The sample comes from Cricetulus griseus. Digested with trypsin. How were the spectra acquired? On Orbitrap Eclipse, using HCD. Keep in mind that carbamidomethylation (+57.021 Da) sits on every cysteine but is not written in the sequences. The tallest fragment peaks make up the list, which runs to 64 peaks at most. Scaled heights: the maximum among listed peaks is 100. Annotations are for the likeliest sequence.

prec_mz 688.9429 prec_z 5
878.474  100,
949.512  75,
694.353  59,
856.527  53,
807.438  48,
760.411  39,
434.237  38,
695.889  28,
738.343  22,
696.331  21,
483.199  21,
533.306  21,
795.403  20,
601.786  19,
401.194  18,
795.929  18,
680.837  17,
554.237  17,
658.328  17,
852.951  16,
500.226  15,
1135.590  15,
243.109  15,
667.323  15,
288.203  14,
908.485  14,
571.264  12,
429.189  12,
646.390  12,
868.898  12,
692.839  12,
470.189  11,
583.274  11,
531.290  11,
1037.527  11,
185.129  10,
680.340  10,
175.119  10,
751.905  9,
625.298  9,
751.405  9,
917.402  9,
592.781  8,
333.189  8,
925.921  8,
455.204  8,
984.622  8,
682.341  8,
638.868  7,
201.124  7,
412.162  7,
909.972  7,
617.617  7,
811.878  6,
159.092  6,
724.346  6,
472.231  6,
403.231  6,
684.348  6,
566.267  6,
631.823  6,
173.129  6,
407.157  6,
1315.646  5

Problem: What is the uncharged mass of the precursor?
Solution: It is 3439.678 Da, since (m/z − 1.00728) × 5 gives that value.

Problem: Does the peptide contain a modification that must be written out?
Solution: No reportable modification.

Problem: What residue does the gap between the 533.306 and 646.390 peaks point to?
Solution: The gap amounts to 113.084; the matching residue is leucine or isoleucine (L/I) at residue mass 113.084.

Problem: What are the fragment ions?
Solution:
- y8, 856.527
- y13 2+, 760.411
- y4, 434.237
- y12 2+, 695.889
- b13 2+, 738.343
- y5, 533.306
- b11 2+, 601.786
- y14 2+, 795.929
- b12 2+, 658.328
- y15 2+, 852.951
- y6, 646.390
- b15 2+, 868.898
- b2, 185.129
- y1, 175.119
- y13-H2O 2+ M+1, 751.905
- y13-H2O 2+, 751.405
- b8, 917.402
- b11-H2O 2+, 592.781
- y3, 333.189
- b16 2+, 925.921
- y9, 984.622
- y11 2+, 638.868
- y16 2+, 909.972
- b16 3+, 617.617
- b14 2+, 811.878
- b10 2+, 566.267
- internal ENY, 407.157
- b12, 1315.646

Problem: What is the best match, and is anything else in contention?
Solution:
1. IAMPHDDHITALCFNNAENYEKPILVTASR, confident, 99%
Probably co-isolated: AGNWAAIYQDIR, 2+, precursor 689.35. Ions: b3 243.109, y2 288.203, y3 403.231, b4 429.189, b5 500.226, y4 531.290, b6 571.264, b7 684.348, y5 694.353, y6 807.438, y7 878.474, y8 949.512, y9 1135.590